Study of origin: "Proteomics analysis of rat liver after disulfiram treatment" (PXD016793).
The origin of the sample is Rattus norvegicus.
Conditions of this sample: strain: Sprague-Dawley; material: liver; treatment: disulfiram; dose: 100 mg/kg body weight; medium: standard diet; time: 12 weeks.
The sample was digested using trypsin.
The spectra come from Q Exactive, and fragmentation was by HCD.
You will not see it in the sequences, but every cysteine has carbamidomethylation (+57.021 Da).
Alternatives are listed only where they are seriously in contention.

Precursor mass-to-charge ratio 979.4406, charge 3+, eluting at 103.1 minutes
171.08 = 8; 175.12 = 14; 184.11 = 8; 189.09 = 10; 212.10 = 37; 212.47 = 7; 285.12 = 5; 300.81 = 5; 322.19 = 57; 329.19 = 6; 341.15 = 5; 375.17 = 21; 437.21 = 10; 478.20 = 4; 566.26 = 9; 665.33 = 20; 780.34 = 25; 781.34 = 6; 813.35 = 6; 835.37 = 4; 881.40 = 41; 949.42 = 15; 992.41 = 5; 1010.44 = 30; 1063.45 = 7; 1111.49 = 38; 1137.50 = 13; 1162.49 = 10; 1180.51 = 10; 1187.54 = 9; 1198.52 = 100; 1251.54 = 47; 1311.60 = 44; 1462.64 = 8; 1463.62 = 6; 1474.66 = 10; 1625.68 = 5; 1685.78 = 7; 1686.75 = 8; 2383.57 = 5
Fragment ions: 175.12 (y1 +R); 322.19 (y2 +F); 437.21 (y3 +D); 566.26 (y4 +E); 665.33 (y5 +V); 780.34 (y6 +D); 881.40 (y7 +T); 1010.44 (y8 +E); 1111.49 (y9 +T); 1198.52 (y10 +S); 1311.60 (y11 +L); 1474.66 (y12 +Y); 189.09 (b2 +ST); 1137.50 (b10); 1251.54 (b11 +N); 1462.64 (b13 +PN); 813.35 (b14^2 +Y); 1180.51 (y10-18); 171.08 (b2-18); 285.12 (b3-18); 1187.54 (b11-64); 184.11 (internal NP-28); 212.10 (internal NP); 341.15 (internal PQD); 375.17 (internal M[Oxidation]IN); 478.20 (internal PQDH)
Proposed sequence: STNPQDHPM[Oxidation]INPNYLSTETDVEDFR
Match probability: 0.99
Modified residues: oxidation on M9; Precursor mass error: +2.4 ppm; Explained intensity: 86%